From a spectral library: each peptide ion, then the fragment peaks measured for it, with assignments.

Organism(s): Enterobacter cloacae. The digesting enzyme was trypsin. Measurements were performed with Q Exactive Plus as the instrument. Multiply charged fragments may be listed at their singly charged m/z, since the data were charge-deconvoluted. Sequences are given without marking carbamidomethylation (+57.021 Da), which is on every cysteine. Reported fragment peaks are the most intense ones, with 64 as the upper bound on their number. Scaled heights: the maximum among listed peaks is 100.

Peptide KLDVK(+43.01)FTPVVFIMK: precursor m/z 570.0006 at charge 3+
	120.081 47 "immonium F"
	127.087 17
	128.071 3
	129.103 23 "y1-H2O"
	130.087 5 "y1-NH3"
	136.076 4
	147.113 9 "y1"
	159.092 2
	169.134 17 "int(PV-CO)"
	175.120 3
	197.129 14 "int(PV)"
	221.129 4 "int(FT-CO)"
	231.114 6 "int(FT-H2O)"
	238.156 2
	247.145 6 "int(VF)"
	249.124 4 "int(FT)"
	261.161 3 "int(FI)"
	278.154 15 "y2"
	296.198 15 "int(PVV)"
	339.204 2 "b3-H2O"
	346.214 3 "int(VVF)"
	360.229 6 "int(VFI)"
	386.203 3 "int(DVK(+43.01))"
	391.239 9 "y3"
	415.273 7
	416.751 3
	420.735 3
	428.290 3 "a4"
	443.267 25 "int(PVVF)"
	455.308 3
	456.284 10 "b4"
	473.310 16
	528.355 4
	538.308 21 "y4"
	544.320 2
	556.351 14 "int(PVVFI)"
	575.329 4
	582.363 5
	584.380 5
	610.358 33 "b5-NH3"
	627.386 12 "b5"
	637.376 33 "y5"
	662.368 4
	687.391 5 "int(PVVFIM)"
	704.395 2
	713.423 4
	729.432 3
	731.451 4
	736.444 15 "y6"
	757.428 15 "b6-NH3"
	774.451 10 "b6"
	812.469 6
	814.473 5
	832.493 4
	833.498 100 "y7"
	840.470 2
	841.454 6
	858.477 19 "b7-NH3"
	875.505 9 "b7"
	877.500 4
	934.549 5 "y8"
	954.549 2 "b8-H2O"
	1081.615 2 "y9"
	1672.961 4
Probability: 90%